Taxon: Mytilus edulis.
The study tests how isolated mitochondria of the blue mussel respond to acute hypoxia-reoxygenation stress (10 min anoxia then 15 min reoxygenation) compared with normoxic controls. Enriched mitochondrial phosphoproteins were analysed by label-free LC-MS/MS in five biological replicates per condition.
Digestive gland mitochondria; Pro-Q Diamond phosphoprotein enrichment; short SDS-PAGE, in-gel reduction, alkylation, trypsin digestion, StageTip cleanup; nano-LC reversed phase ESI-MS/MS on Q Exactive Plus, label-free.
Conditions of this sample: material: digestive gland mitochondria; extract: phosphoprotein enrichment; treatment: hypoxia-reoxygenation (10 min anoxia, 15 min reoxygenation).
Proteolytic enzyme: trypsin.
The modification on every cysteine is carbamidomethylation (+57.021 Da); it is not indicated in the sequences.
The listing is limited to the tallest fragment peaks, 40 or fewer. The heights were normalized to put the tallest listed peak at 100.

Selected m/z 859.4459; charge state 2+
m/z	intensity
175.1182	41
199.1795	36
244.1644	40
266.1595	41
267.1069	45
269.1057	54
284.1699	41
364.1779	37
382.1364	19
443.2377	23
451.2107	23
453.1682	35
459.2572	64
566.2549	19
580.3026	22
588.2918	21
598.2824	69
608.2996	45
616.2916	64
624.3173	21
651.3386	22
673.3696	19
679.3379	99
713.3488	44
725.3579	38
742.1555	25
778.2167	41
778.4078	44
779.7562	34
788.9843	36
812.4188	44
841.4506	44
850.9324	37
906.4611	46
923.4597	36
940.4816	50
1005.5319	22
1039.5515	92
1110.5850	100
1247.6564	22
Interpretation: LIDEHAVQVAQTEHK (confidence 0.99)
Theoretical neutral mass: 1716.8795 Da
Precursor error: -1.3 ppm
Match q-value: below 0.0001
Protein: Transglutaminase-like domain-containing protein (MEDL_2369, A0A8S3PUC9)
Position in protein: 41-55
Taxon: Mytilus edulis
Measured neutral mass: 1716.877 Da
Matched peaks:
175.1182	41	unknown
199.1795	36	a2
244.1644	40	unknown
266.1595	41	y2-H2O
267.1069	45	int(EH)
269.1057	54	unknown
284.1699	41	y2
364.1779	37	unknown
382.1364	19	int(DEH)
443.2377	23	unknown
451.2107	23	unknown
453.1682	35	int(DEHA)
459.2572	64	unknown
566.2549	19	unknown
580.3026	22	a5
588.2918	21	unknown
598.2824	69	unknown
608.2996	45	b5
616.2916	64	unknown
624.3173	21	y11 2+
651.3386	22	a6
673.3696	19	unknown
679.3379	99	b6
713.3488	44	y6
725.3579	38	unknown
742.1555	25	unknown
778.2167	41	unknown
778.4078	44	b7
779.7562	34	unknown
788.9843	36	unknown
812.4188	44	y7
841.4506	44	unknown
850.9324	37	precursor-NH3 2+
906.4611	46	b8
923.4597	36	y8-NH3
940.4816	50	y8
1005.5319	22	b9
1039.5515	92	y9
1110.5850	100	y10
1247.6564	22	y11